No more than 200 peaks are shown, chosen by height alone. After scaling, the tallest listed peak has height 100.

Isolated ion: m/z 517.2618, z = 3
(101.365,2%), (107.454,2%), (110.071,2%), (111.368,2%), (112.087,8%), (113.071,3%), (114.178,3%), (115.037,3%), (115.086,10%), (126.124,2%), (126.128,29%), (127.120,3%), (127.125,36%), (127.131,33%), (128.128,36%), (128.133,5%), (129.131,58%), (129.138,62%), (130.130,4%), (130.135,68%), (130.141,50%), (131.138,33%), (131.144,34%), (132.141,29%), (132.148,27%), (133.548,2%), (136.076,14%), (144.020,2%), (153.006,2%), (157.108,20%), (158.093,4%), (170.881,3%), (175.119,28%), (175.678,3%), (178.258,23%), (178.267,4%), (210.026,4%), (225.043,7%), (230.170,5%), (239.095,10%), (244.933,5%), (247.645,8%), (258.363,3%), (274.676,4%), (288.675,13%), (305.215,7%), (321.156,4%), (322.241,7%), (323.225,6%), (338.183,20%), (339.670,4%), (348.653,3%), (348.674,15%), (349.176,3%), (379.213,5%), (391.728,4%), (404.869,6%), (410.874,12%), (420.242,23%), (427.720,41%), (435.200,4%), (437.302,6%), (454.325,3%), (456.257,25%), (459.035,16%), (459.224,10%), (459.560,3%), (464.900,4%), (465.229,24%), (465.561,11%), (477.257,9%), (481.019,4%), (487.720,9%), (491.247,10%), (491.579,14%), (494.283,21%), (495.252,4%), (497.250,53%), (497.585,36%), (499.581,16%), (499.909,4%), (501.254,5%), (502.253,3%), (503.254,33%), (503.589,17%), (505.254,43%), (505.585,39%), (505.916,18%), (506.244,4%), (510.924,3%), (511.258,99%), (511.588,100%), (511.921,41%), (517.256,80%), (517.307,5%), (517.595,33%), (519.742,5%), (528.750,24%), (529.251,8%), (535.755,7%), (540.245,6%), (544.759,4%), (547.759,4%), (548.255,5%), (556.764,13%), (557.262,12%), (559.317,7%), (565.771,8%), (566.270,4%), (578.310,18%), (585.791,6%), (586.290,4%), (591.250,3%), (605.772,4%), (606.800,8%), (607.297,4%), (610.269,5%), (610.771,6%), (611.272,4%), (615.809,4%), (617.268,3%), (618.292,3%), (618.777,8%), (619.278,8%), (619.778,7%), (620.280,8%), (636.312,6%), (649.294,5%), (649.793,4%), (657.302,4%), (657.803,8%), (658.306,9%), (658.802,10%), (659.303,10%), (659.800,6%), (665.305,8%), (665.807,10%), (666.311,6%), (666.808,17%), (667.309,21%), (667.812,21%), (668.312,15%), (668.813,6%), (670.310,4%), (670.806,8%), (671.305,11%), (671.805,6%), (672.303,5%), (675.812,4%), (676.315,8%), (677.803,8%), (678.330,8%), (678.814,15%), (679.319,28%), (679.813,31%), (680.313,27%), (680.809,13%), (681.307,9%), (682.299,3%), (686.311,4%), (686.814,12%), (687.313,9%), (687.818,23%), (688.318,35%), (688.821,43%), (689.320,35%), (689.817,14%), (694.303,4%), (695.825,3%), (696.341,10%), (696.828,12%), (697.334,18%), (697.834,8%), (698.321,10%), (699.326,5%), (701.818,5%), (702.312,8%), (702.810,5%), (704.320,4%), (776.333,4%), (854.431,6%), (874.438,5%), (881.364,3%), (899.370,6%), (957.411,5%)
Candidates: {"[TMTpro]-DRYDSDRYR": "high, 99%"}
PTMs: a TMTpro tag on the N-terminus
Chemical formula: C59[13C]7H101N19[15N]2O22
Precursor error: +1.9 ppm
Backbone bonds with an ion: 6 of 8
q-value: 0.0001
Protein match: Eukaryotic translation initiation factor 4B (Eif4b, Q8BGD9)
Measured neutral mass: 1548.764 Da
Annotated peaks: 175.119 y(1), 338.183 y(2), 494.283 y(3), 247.645 y(3) 2+, 696.341 y(5), 348.674 y(5) 2+, 487.720 y(7) 2+, 565.771 y(8) 2+, 420.242 b(1), 288.675 b(2) 2+, 854.431 b(4), 427.720 b(4) 2+, 528.750 b(6) 2+, 606.800 b(7) 2+, 157.108 y(1)-H2O, 158.093 y(1)-NH3, 321.156 y(2)-NH3, 477.257 y(3)-NH3, 678.330 y(5)-H2O, 679.319 y(5)-NH3, 339.670 y(5)-H2O 2+, 957.411 y(7)-NH3, 556.764 y(8)-H2O 2+, 559.317 b(2)-NH3, 519.742 b(6)-H2O 2+, 679.813 b(8)-NH3 2+, 511.258 prec-H2O 3+, 435.200 internal RYD, 112.087 R-NH3 immonium, 136.076 Y immonium, 305.215 tag ion, 126.124 reporter ion, 126.128 reporter ion, 127.120 reporter ion, 127.125 reporter ion, 127.131 reporter ion, 128.128 reporter ion, 128.133 reporter ion, 129.131 reporter ion, 129.138 reporter ion, 130.130 reporter ion, 130.135 reporter ion, 130.141 reporter ion, 131.138 reporter ion, 131.144 reporter ion, 132.141 reporter ion, 132.148 reporter ion, 349.176 y(5) 2+ isotope, 511.588 prec-H2O 3+ isotope, 511.921 prec-H2O 3+ 2nd isotope, 529.251 b(6) 2+ isotope, 557.262 y(8)-H2O 2+ isotope, 566.270 y(8) 2+ isotope, 607.297 b(7) 2+ isotope, 680.313 b(8)-NH3 2+ isotope

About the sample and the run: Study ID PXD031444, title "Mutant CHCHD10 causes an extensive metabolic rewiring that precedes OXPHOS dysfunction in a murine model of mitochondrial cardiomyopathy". The biological source of the sample is Mus musculus. Recorded for this sample: material: heart. Digestion enzyme: trypsin. Recorded with HCD fragmentation (instrument: Orbitrap Fusion Lumos).